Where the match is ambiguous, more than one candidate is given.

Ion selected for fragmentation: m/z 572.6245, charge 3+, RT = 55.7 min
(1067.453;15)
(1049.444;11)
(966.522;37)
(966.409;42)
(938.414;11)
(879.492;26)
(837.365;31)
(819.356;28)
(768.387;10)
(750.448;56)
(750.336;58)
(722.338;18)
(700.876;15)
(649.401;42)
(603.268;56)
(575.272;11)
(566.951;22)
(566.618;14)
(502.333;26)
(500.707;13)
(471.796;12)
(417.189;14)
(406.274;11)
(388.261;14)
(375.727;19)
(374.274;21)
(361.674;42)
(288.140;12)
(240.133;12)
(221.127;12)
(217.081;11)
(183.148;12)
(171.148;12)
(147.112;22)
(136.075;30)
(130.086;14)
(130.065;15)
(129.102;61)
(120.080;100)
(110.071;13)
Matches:
#1 MREWFSETFQKVK: 99%
Molecular formula: C79H118N20O21S
Calculated mass: 1714.8501 Da
Mass error: +0.9 ppm
Neutral mass: 1714.852 Da
Stretches of unproven order: M1-E3, K11-V12
Peak assignments:
120.080,Imm-F
129.102,y1-H2O
750.336,b5
603.268,b4
750.448,y6
966.409,b7
649.401,y5
966.522,y8
837.365,b6
819.356,b6-H2O
502.333,y4
879.492,y7
566.951,precursor-NH3^3
147.112,y1
374.274,y3
375.727,y6^2
722.338,a5
1067.453,b8
130.086,y1-NH3
566.618,precursor-H2O^3
417.189,b3
1049.444,b8-H2O
938.414,a7
217.081,int SE
575.272,a4

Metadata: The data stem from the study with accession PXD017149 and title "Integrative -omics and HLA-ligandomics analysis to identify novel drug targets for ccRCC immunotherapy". Sample organism: Homo sapiens. Sample details: material: tumor tissue; clinical group: clear cell renal cell carcinoma; extract: HLA class II peptides (Tü39 and L243 immunoprecipitation). These are peptides measured without any protease digest. Instrument: LTQ Orbitrap; fragmentation: HCD.